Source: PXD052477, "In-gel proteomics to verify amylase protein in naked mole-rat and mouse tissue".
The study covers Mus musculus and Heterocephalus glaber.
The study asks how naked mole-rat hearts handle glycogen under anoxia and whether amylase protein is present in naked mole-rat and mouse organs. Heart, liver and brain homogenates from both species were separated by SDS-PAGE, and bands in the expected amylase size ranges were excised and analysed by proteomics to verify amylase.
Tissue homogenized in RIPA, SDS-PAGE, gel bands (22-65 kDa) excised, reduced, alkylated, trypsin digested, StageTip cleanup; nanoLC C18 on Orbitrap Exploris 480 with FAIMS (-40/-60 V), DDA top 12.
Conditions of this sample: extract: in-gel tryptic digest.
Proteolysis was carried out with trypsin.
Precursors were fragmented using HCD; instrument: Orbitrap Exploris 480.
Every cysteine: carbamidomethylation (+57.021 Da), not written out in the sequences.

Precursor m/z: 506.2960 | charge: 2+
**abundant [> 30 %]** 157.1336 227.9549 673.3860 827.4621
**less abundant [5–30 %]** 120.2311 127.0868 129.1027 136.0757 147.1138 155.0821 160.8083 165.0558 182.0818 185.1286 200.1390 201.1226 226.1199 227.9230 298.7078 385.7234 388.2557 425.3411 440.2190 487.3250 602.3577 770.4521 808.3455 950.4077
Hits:
#1 AIGPADVIQK, almost certain
Modified residues: none; Elemental formula: C45H78N12O14; Precursor error: +1.4 ppm; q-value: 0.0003; From protein: Probable imidazolonepropionase (Amdhd1, G5C0T0); Organism: Heterocephalus glaber; Neutral mass: 1010.577 Da; Order taken from the database: A1-I2, I8-Q9
Peak annotations:
m/z 127.0868: int. GP-CO
m/z 129.1027: y1-H2O
m/z 147.1138: y1
m/z 155.0821: int. GP
m/z 157.1336: a2
m/z 185.1286: b2
m/z 226.1199: int. GPA
m/z 385.7234: y7++
m/z 388.2557: y3
m/z 487.3250: y4
m/z 602.3577: y5
m/z 673.3860: y6
m/z 770.4521: y7
m/z 827.4621: y8